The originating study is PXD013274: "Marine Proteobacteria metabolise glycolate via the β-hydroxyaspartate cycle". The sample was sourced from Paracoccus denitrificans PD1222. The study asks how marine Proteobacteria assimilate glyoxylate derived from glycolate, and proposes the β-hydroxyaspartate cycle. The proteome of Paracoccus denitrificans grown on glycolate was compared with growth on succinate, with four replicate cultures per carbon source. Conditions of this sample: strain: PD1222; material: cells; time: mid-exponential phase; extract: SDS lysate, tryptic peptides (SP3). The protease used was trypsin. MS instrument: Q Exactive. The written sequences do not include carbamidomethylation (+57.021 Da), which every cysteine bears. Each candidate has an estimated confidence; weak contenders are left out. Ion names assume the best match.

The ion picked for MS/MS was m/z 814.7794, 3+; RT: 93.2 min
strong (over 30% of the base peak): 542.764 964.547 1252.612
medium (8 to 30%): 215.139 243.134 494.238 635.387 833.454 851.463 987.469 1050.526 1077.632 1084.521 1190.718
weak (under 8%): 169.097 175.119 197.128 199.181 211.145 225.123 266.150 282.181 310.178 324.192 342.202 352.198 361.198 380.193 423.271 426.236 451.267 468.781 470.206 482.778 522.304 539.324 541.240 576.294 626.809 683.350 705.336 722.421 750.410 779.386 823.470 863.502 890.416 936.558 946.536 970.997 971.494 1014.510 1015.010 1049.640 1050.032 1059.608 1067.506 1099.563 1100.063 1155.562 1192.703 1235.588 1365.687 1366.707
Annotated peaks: 169.097 -> PA internal, 175.119 -> y1, 197.128 -> b2-H2O, 211.145 -> IP internal, 215.139 -> b2, 225.123 -> EL-H2O internal, 243.134 -> EL internal, 266.150 -> PAP internal, 282.181 -> IPA internal, 352.198 -> b3, 380.193 -> PPGQ internal, 423.271 -> a4, 426.236 -> b8^2, 451.267 -> b4, 482.778 -> b9^2, 494.238 -> y9^2, 522.304 -> b5, 539.324 -> b10^2, 542.764 -> y10^2, 576.294 -> y5, 626.809 -> y12^2, 635.387 -> b6, 683.350 -> y13^2, 705.336 -> y6, 722.421 -> b7, 823.470 -> a8, 833.454 -> b8-H2O, 851.463 -> b8, 890.416 -> y8, 936.558 -> a9, 946.536 -> b9-H2O, 964.547 -> b9, 987.469 -> y9, 1049.640 -> a10, 1077.632 -> b10, 1084.521 -> y10, 1155.562 -> y11, 1190.718 -> b11, 1235.588 -> y12-NH3, 1252.612 -> y12, 1365.687 -> y13
Matches:
1. ITHVALSELIIPAPPGQEAQAMR - 0.99
PTMs: none; Molecular formula: C108H180N30O32S; Calculated monoisotopic mass: 2441.3101 Da; Mass error: +2.6 ppm; Share of listed intensity explained: 86%; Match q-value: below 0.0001; Protein: Parvulin-like PPIase (Pden_0899, A1B0G6); Organism: Paracoccus denitrificans